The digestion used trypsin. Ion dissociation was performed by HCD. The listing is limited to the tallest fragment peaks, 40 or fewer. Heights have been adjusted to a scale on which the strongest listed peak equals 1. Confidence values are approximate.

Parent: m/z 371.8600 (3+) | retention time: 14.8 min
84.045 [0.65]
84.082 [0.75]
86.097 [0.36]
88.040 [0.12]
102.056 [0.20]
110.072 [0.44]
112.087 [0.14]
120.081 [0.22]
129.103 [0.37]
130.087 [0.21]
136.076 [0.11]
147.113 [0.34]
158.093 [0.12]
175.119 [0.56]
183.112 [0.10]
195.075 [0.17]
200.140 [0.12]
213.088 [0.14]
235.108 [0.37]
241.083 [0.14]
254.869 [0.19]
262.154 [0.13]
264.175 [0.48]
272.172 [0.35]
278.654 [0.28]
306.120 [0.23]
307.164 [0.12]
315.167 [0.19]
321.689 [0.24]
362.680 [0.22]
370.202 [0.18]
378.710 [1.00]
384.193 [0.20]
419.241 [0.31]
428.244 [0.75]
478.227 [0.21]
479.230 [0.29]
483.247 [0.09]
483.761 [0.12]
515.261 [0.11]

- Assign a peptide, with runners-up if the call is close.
  EEVNDRPVR (firm)

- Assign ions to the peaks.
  [(175.12, "y1"), (264.18, "y4²⁺"), (321.69, "y5²⁺"), (378.71, "y6²⁺"), (428.24, "y7²⁺"), (158.09, "y1-NH3"), (419.24, "y7-H2O²⁺"), (483.76, "y8-H2O²⁺"), (241.08, "b2-H2O"), (102.06, "a1"), (84.05, "imm. E-H2O"), (88.04, "imm. D"), (112.09, "imm. R-NH3")]

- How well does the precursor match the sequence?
  theoretical_mz=371.8598; error=+0.7 ppm.

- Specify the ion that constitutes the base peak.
  m/z 378.710, ion y6²⁺, the last 6 residues (NDRPVR), charge 2+.

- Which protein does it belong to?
  Protein PRRC2C (PRRC2C, Q9Y520), residues 1003 to 1011.

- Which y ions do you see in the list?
  y1, y4, y5, y6 and y7.